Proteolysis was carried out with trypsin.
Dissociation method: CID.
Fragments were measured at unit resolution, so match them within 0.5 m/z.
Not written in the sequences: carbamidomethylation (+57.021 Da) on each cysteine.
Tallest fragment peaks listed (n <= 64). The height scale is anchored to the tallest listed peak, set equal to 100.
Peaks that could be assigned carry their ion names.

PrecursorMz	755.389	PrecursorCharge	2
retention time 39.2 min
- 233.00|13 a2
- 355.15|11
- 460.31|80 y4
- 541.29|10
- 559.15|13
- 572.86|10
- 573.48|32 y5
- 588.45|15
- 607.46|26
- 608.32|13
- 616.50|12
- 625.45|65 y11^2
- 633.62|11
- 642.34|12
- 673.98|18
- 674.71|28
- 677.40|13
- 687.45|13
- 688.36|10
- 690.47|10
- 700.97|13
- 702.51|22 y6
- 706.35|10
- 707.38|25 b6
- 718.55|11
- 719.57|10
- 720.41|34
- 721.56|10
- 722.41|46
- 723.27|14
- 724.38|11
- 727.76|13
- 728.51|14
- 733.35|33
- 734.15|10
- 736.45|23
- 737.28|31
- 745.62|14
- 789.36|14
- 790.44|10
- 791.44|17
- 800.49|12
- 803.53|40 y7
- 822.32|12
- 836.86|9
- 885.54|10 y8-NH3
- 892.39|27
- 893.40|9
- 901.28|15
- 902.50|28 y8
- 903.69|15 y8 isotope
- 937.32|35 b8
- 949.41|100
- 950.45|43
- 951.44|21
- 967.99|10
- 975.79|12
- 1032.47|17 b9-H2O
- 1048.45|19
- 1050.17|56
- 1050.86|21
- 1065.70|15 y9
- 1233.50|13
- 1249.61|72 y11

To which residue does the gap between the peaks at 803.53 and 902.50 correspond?
Observed 98.97, residue mass 99.07, matched to valine (V).

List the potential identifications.
M(ox)LPSYVTEIPTSR (very high)

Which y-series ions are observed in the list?
y4, y5, y6, y7, y8, y9 and y11.

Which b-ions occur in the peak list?
b6 and b8.